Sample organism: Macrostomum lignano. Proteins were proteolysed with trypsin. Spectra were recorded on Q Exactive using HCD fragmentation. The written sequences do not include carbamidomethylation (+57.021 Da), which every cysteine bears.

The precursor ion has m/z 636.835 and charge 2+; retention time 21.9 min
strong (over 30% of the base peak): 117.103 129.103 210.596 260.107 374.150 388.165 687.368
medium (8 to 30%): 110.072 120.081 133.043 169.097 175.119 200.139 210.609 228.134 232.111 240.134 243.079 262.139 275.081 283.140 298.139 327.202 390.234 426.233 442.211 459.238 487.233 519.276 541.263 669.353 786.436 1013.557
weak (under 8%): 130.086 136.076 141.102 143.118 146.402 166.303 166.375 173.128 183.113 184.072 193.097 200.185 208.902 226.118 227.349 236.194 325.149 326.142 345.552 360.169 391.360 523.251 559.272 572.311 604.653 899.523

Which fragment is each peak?
262.139	y2 +DK
390.234	y3 +K
519.276	y4 +E
687.368	y6 +PA
786.436	y7 +V
899.523	y8 +L
1013.557	y9 +N
260.107	b2 +VC
374.150	b3 +N
487.233	b4 +L
129.103	y1-H2O
130.086	y1-NH3
669.353	y6-H2O
232.111	a2
459.238	a4
298.139	int(PAE)
327.202	int(NLV)
388.165	int(CNL)
426.233	int(PAEK)
541.263	int(PAEKD)
133.043	immonium C(cam)

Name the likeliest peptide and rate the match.
* VCNLVPAEKDK | 0.99

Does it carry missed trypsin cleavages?
The chain stayed uncut after K9, which makes 1.